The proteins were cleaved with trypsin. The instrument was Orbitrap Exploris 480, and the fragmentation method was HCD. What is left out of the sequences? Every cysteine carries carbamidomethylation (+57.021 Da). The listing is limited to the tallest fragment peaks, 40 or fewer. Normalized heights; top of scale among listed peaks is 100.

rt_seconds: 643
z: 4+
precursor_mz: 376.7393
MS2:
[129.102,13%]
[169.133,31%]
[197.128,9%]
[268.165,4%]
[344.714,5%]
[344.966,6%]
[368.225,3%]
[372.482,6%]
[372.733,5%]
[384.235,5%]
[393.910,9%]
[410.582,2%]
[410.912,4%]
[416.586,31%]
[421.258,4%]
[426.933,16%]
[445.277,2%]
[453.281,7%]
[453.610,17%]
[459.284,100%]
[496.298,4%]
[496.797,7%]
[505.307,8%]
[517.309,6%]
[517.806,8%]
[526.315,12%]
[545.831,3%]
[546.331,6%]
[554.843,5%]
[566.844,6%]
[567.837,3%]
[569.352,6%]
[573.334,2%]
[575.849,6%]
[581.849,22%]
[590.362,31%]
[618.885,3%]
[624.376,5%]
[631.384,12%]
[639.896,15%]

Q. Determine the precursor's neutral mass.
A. Mass (neutral) 1502.928 Da, computed as (m/z − 1.00728) × 4.

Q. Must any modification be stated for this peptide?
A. No, there is none to report.

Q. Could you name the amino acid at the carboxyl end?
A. That is lysine (K).

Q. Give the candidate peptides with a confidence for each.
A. KPVAVHSRARVRK
Chance of being right: 99%

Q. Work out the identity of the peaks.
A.
ion	m/z
y(8)²⁺	505.307
y(9)²⁺	554.843
y(10)²⁺	590.362
y(10)³⁺	393.910
y(11)²⁺	639.896
y(11)³⁺	426.933
y(12)³⁺	459.284
y(12)⁴⁺	344.714
b(10)³⁺	368.225
b(12)³⁺	453.281
y(1)-H2O	129.102
y(8)-NH3²⁺	496.797
y(9)-NH3²⁺	546.331
y(10)-NH3²⁺	581.849
y(11)-NH3²⁺	631.384
p-NH3⁴⁺	372.482
int PV-CO	169.133
int PV	197.128
int PVA	268.165
y(12)⁴⁺ isotope	344.966
p-NH3⁴⁺ isotope	372.733